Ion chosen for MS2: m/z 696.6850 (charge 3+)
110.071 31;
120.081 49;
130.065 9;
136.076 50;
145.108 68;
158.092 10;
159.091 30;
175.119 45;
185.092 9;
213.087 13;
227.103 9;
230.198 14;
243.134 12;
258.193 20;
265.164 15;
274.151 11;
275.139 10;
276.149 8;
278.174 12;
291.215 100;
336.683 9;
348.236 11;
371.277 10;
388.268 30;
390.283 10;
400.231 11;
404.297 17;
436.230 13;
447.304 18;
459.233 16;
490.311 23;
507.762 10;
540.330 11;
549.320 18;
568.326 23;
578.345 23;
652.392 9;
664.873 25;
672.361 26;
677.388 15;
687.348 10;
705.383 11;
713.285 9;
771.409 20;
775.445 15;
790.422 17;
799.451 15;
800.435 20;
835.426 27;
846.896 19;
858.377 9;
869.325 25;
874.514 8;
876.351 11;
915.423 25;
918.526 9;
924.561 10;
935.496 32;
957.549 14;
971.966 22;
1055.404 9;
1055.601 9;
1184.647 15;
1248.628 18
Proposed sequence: [iTRAQ4plex]-HLYNYFQTSPDMGVK[iTRAQ4plex]
Est. probability: 99%
Other contenders: none
Elemental formula: C90[13C]6H142N22[15N]2O26S | Monoisotopic mass: 2087.0390 Da | Share of listed intensity explained: 35% | Neutral mass: 2087.033 Da | Stretches of unproven order: H1-N4, F6-S9, P10-D11
Fragment matches:
mz,ion
291.22,y1
390.28,y2
447.30,y3
578.35,y4
790.42,y6
672.36,b4
336.68,b4(2+)
835.43,b5
110.07,H immonium
120.08,F immonium
136.08,Y immonium
145.11,whole tag

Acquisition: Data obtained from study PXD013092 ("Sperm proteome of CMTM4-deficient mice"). The sample comes from Mus musculus. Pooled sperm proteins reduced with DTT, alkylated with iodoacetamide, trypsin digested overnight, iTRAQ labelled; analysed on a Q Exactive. The protease here was trypsin. The peptides were measured on Q Exactive.